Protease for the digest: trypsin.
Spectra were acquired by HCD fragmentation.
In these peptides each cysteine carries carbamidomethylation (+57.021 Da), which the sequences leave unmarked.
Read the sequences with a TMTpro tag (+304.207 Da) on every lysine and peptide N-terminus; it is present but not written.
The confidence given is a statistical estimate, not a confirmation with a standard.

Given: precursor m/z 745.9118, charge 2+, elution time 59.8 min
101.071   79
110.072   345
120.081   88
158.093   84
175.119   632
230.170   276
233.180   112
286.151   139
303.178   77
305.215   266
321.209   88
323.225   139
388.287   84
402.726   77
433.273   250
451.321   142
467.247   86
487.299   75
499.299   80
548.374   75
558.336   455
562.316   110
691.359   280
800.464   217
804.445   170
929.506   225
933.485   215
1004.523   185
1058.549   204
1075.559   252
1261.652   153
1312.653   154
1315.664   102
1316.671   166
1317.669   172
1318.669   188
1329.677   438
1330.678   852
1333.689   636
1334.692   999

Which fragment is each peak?
175.119 y1 +R | 303.178 y2 +Q | 487.299 y4 +AL | 558.336 y5 +A | 800.464 y7 +LE | 929.506 y8 +E | 1058.549 y9 +E | 433.273 b1 +Q | 562.316 b2 +E | 691.359 b3 +E | 804.445 b4 +L | 933.485 b5 +E | 1004.523 b6 +A | 1075.559 b7 +A | 158.093 y1-NH3 | 286.151 y2-NH3 | 101.071 imm Q | 305.215 intact tag

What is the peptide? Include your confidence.
QEELEAALQR (0.99)

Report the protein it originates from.
Keratin, type II cytoskeletal 7 (KRT7, P08729, Homo sapiens), residues 354 to 363.

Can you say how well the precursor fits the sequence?
Since the calculated m/z is 745.9103, the error works out to +2.0 ppm.

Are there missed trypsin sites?
Missed cleavages: none.

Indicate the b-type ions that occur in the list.
b1, b2, b3, b4, b5, b6 and b7.